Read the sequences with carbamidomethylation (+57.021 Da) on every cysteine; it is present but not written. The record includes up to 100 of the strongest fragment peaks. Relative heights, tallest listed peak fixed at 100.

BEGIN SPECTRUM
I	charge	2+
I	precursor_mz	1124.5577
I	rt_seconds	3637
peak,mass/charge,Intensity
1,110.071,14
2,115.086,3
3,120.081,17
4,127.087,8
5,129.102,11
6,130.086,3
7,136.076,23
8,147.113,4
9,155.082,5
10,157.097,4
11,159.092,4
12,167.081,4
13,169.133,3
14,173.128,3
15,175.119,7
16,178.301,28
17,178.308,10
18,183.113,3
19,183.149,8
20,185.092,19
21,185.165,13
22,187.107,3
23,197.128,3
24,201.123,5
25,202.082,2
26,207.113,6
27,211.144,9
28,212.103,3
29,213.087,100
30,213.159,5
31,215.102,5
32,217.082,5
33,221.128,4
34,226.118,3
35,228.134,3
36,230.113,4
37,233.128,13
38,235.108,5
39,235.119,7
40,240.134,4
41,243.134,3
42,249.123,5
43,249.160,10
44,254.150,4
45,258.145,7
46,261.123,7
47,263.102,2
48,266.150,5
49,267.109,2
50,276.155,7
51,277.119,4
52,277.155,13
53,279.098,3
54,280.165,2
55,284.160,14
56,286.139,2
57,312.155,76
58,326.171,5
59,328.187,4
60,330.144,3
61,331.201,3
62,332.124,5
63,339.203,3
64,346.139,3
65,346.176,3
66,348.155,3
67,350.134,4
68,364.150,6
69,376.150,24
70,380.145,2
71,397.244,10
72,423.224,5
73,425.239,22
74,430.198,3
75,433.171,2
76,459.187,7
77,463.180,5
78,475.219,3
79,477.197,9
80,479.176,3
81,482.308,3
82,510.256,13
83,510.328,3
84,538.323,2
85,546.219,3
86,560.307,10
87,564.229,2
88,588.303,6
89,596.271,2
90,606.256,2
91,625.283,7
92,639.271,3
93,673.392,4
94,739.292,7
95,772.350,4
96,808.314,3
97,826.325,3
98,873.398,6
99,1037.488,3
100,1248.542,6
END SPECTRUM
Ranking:
1. LVPDVLYLSPYDTFDSFEK: 0.98
Modified residues: none
Bond coverage: 10 of 18
Specificity: one end was not made by the enzyme
Order not fixed by the main ion series: L1-V2, P3-D4, V5-S9, P10-D12
Annotated peaks: imm. F 120.081; y1-H2O 129.102; y1-NH3 130.086; imm. Y 136.076; y1 147.113; a2 185.165; b2 213.159; y2-H2O 258.145; y2 276.155; a4 397.244; y3 423.224; b4 425.239; y4 510.256; y5 625.283; y6 772.350; y7 873.398; y10 1248.542

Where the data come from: Taxon: Scylla paramamosain. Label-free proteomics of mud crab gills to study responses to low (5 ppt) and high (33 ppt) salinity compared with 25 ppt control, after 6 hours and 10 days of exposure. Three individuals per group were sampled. Cleaved with trypsin. Instrument = Orbitrap Fusion Lumos; fragmentation = HCD.